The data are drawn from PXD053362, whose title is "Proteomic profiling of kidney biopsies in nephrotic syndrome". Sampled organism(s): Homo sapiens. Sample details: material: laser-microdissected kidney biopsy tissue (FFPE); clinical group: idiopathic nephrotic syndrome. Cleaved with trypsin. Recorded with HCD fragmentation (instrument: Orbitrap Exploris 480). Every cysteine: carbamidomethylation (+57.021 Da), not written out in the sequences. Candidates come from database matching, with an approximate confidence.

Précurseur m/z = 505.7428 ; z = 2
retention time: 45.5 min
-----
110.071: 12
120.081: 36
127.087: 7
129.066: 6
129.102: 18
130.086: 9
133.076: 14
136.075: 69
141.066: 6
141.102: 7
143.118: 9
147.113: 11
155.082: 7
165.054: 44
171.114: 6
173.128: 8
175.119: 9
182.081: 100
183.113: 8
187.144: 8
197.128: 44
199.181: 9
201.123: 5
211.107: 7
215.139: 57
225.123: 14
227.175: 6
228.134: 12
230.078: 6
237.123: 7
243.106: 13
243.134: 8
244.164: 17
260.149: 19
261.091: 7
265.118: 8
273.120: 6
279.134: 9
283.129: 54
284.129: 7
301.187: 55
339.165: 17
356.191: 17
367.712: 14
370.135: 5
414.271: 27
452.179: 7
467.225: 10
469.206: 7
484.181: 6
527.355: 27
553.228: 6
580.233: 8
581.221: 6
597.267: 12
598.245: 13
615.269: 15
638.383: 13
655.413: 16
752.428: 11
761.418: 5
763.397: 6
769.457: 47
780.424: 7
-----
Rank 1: LNDGSQITY
Match confidence: confident, 98%
Mods: none | Matched intensity: 28% | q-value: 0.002 | Protein: Apoptosis-inducing factor 1, mitochondrial (AIFM1, O95831) | Protein positions: 245-253 | Protein's organism: Homo sapiens | Observed mass: 1009.471 Da | Termini: one end was not made by the enzyme
Explained peaks:
136.08 immonium Y
182.08 y1+
211.11 b2-NH3+
228.13 b2+
265.12 y2-H2O+
273.12 int GSQ
283.13 y2+
469.21 b5-H2O+
597.27 b6-H2O+
598.25 b6-NH3+
615.27 b6+